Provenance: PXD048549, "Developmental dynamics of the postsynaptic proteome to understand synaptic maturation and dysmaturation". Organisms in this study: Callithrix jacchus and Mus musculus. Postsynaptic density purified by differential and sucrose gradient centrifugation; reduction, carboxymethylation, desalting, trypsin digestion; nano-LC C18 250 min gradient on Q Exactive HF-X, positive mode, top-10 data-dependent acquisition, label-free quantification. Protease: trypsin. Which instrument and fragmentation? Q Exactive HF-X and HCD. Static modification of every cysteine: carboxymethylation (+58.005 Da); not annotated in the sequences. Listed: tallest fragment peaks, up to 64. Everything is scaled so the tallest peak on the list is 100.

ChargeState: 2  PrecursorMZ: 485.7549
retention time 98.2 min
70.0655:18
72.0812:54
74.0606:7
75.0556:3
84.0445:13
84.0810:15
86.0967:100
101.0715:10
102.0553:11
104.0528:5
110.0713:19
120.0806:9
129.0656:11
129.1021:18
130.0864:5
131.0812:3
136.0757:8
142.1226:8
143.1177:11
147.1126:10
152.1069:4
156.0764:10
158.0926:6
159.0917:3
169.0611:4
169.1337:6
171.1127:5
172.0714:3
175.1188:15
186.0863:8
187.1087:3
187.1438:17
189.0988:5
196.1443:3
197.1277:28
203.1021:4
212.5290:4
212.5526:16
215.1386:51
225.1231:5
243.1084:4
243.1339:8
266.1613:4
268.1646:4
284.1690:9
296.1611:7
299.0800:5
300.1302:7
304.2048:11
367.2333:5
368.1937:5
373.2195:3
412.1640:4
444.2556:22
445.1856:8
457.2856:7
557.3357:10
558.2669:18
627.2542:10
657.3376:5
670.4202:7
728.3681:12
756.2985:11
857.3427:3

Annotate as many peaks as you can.
imm(V) (72.0812), imm(E-H2O) (84.0445), imm(K-NH3) (84.0810), imm(L/I) (86.0967), a1 (102.0553), imm(H) (110.0713), y1-H2O (129.1021), y1-NH3 (130.0864), int(AV-CO) (143.1177), y1 (147.1126), int(AV) (171.1127), a2 (215.1386), b2-H2O (225.1231), b2 (243.1339), y2-H2O (266.1613), y2 (284.1690), b3-H2O (296.1611), int(CH) (299.0800), int(LCH) (412.1640), y3 (445.1856), y4 (558.2669), y5 (657.3376), y6 (728.3681)

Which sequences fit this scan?
EIAVLCHK (confidence 0.99)

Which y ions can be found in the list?
y1, y2, y3, y4, y5 and y6.

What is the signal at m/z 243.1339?
m/z 243.1339, ion b2, the first 2 residues (EI), charge 1+.